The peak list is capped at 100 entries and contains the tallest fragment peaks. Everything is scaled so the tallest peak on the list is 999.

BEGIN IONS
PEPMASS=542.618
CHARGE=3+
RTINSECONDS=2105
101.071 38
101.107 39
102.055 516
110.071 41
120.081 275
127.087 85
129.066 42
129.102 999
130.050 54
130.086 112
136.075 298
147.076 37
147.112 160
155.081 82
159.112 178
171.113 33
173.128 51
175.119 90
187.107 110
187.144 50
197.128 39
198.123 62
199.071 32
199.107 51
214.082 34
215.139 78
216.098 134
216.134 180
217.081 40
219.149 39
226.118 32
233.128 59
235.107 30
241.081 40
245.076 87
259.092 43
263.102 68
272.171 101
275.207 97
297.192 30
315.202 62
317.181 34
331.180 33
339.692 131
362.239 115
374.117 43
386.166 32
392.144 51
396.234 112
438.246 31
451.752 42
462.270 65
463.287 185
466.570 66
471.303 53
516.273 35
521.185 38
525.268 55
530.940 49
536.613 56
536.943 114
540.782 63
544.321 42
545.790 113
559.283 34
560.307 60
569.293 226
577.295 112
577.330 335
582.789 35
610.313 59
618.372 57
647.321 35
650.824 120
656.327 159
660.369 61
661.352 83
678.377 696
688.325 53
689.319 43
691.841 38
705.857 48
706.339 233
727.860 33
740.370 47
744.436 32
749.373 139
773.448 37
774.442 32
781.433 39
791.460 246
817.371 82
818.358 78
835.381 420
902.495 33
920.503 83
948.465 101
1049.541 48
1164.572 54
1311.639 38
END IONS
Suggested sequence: KSVFDEELTNTSKK
Match confidence: near certain, 99%
Matched intensity: 78%
Bonds covered: 13 of 13
Protein: Probable ATP-dependent RNA helicase DDX27 (DDX27, Q96GQ7)
Position in protein: 714-727
Organism: Homo sapiens
Observed mass: 1624.832 Da
Fragment assignments: [(129.102, "y1-18"), (678.377, "y6"), (102.055, "immonium E"), (835.381, "b7"), (577.330, "y5"), (120.081, "immonium F"), (791.460, "y7"), (706.339, "b6"), (463.287, "y4"), (216.134, "b2"), (159.112, "internal SV-28"), (147.112, "y1"), (656.327, "y11^2+"), (749.373, "y13^2+"), (216.098, "internal TN"), (339.692, "y6^2+"), (362.239, "y3"), (536.943, "p-17^3+"), (396.234, "y7^2+"), (577.295, "b5"), (130.086, "y1-17"), (187.107, "internal SV"), (948.465, "b8"), (275.207, "y2"), (245.076, "internal DE"), (920.503, "y8"), (661.352, "y6-17"), (817.371, "b7-18"), (215.139, "internal LT"), (818.358, "b7-17"), (263.102, "internal FD"), (462.270, "b4"), (198.123, "b2-18"), (315.202, "b3"), (660.369, "y6-18"), (560.307, "y5-17"), (536.613, "p-18^3+"), (1164.572, "y10"), (688.325, "b6-18"), (199.107, "b2-17"), (392.144, "internal FDE"), (187.144, "internal LT-28"), (705.857, "y12^2+"), (1049.541, "y9"), (740.370, "b13^2+"), (259.092, "internal EE"), (374.117, "internal DEE"), (689.319, "b6-17"), (451.752, "y8-18^2+"), (217.081, "internal DE-28"), (241.081, "internal EE-18"), (101.107, "a1"), (197.128, "internal LT-18"), (1311.639, "y11"), (521.185, "internal FDEE"), (773.448, "y7-18"), (516.273, "y9-18^2+"), (582.789, "y10^2+"), (647.321, "y11-18^2+"), (559.283, "b5-18"), (317.181, "internal TSK"), (902.495, "y8-18"), (331.180, "y6-17^2+"), (297.192, "b3-18"), (235.107, "internal FD-28")]

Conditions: The sample is from Homo sapiens. The sample: method: strong cation exchange fractionation; extract: strong cation exchange peptide fraction; fraction: SCX fraction 5. The sample was digested using trypsin. Precursors were fragmented using HCD.